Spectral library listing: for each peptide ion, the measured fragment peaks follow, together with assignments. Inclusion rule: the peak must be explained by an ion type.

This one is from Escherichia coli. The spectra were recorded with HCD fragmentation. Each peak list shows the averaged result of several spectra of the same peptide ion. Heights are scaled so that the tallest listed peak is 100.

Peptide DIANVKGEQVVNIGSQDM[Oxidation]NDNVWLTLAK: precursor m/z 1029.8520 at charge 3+
	147.1127 | 77 <y1>
	159.0912 | 60 <immonium W>
	200.1396 | 43 <y2-H2O>
	201.1232 | 93 <a2>
	218.1498 | 74 <y2>
	229.1175 | 63 <b2>
	244.0927 | 19 <internal QD>
	300.1561 | 27 <b3>
	313.1877 | 22 <internal VVN>
	331.2348 | 45 <y3>
	414.1979 | 46 <b4>
	432.2816 | 100 <y4>
	545.3675 | 50 <y5>
	731.4460 | 63 <y6>
	827.4263 | 27 <b8>
	944.5525 | 21 <y8>
	955.4850 | 51 <b9>
	1036.5356 | 33 <b10-H2O>
	1054.5551 | 51 <b10>
	1153.6064 | 31 <b11>
	1267.6599 | 32 <b12>
	1320.6569 | 31 <y11>
	1435.6931 | 26 <y12>
	1707.8138 | 24 <y15>
Confidence: 0.99

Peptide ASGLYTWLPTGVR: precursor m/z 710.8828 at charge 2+
	131.0813 | 9 <a2>
	136.0756 | 62 <immonium Y>
	141.0658 | 11 <b2-H2O>
	143.1175 | 17 <internal GL-CO>
	158.0927 | 6 <y1-NH3>
	159.0761 | 18 <b2>
	159.0915 | 9 <immonium W>
	171.1123 | 9 <internal GL>
	175.1190 | 33 <y1>
	183.1489 | 14 <internal LP-CO>
	198.0874 | 50 <b3-H2O>
	211.1447 | 8 <internal LP>
	216.0975 | 29 <b3>
	265.1182 | 8 <internal YT>
	277.1537 | 6 <internal LY>
	301.1863 | 37 <a4>
	311.1712 | 7 <b4-H2O>
	329.1817 | 20 <b4>
	355.1997 | 6 <internal PTGV>
	432.2570 | 7 <y4>
	474.2363 | 6 <b5-H2O>
	512.2820 | 23 <y5-NH3>
	529.3097 | 100 <y5>
	642.3953 | 51 <y6>
	811.4438 | 6 <y7-NH3>
	828.4734 | 79 <y7>
	929.5217 | 93 <y8>
	1092.5809 | 78 <y9>
	1262.6891 | 6 <y11>
Confidence: 0.99

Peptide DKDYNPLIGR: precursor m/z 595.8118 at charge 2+
	84.0810 | 97 <immonium K-NH3>
	86.0967 | 85 <immonium L/I>
	112.0870 | 11 <immonium R-NH3>
	136.0756 | 68 <immonium Y>
	158.0922 | 22 <y1-NH3>
	175.1189 | 69 <y1>
	226.1183 | 54 <b2-H2O>
	227.1025 | 10 <b2-NH3>
	232.1400 | 30 <y2>
	244.1288 | 23 <b2>
	325.1867 | 10 <internal NPL>
	341.1450 | 19 <b3-H2O>
	345.2242 | 14 <y3>
	359.1555 | 30 <b3>
	555.3610 | 100 <y5>
	669.4034 | 37 <y6>
	832.4662 | 41 <y7>
	947.4936 | 42 <y8>
Confidence: 0.99

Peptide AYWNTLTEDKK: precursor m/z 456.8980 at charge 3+
	129.1033 | 37 <y1-H2O>
	130.0873 | 8 <y1-NH3>
	136.0767 | 100 <immonium Y>
	147.1139 | 15 <y1>
	159.0928 | 65 <immonium W>
	207.1143 | 74 <a2>
	216.0991 | 5 <internal NT>
	235.1077 | 9 <b2>
	244.1312 | 7 <internal DK>
	275.2098 | 18 <y2>
	301.1311 | 9 <internal WN>
	322.1560 | 5 <internal YW-CO>
	346.1255 | 4 <internal TED>
	350.1520 | 5 <internal YW>
	390.2374 | 6 <y3>
	402.1794 | 5 <internal WNT>
	519.2787 | 7 <y4>
	559.2849 | 10 <y9-NH3^2>
	567.7962 | 5 <y9^2>
	620.3295 | 25 <y5>
	733.4138 | 9 <y6>
	834.4614 | 14 <y7>
	931.4832 | 4 <y8-NH3>
	948.5056 | 14 <y8>
Confidence: 0.99